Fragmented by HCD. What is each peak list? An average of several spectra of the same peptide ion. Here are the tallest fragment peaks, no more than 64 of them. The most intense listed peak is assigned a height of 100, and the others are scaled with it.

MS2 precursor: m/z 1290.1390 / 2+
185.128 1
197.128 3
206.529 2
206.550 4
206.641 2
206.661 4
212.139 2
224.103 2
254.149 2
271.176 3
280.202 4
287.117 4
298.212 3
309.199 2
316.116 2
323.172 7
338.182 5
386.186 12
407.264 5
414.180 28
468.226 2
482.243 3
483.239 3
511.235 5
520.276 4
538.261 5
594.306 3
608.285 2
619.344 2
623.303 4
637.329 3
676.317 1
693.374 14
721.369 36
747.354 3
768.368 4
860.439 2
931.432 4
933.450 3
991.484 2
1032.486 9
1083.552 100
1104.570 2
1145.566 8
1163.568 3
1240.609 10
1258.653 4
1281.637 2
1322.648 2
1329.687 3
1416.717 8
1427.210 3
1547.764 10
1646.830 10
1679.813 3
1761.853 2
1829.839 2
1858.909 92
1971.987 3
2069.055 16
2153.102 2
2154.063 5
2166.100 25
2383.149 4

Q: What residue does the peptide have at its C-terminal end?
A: Arginine (R)

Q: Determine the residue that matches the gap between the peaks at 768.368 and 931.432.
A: Difference 163.064, in line with tyrosine (Y) (residue mass 163.063).

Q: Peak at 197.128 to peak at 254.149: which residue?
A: Gap 57.021: glycine (G), residue mass 57.021.

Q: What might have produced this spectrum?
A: VPGC[+57.0215]PPIPDVMSAIITYMVTFDR (very high, 99%)

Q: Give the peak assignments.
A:
538.261: y4
637.329: y5
768.368: y6
931.432: y7
1145.566: y9
1258.653: y10
1329.687: y11
1416.717: y12
1646.830: y14
1761.853: y15
1858.909: y16
1971.987: y17
2069.055: y18
2166.100: y19
1083.552: y19^2
2383.149: y21
1240.609: y22^2
197.128: b2
254.149: b3
414.180: b4
511.235: b5
608.285: b6
721.369: b7
933.450: b9
1163.568: b11
386.186: a4
483.239: a5
693.374: a7
1281.637: precursor-17^2
185.128: internal AI
298.212: internal AII
468.226: internal C[+57.0215]PPI
520.276: internal PPIPD
619.344: internal PPIPDV

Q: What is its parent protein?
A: Hydrogenase-1 small chain (hyaA, P69739), residues 191 to 213.

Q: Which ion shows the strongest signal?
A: The ion y19^2 gives the peak at m/z 1083.552; it corresponds to the last 19 residues (PPIPDVMSAIITYMVTFDR), charge 2+.

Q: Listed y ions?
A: y4, y5, y6, y7, y9, y10, y11, y12, y14, y15, y16, y17, y18, y19, y21 and y22.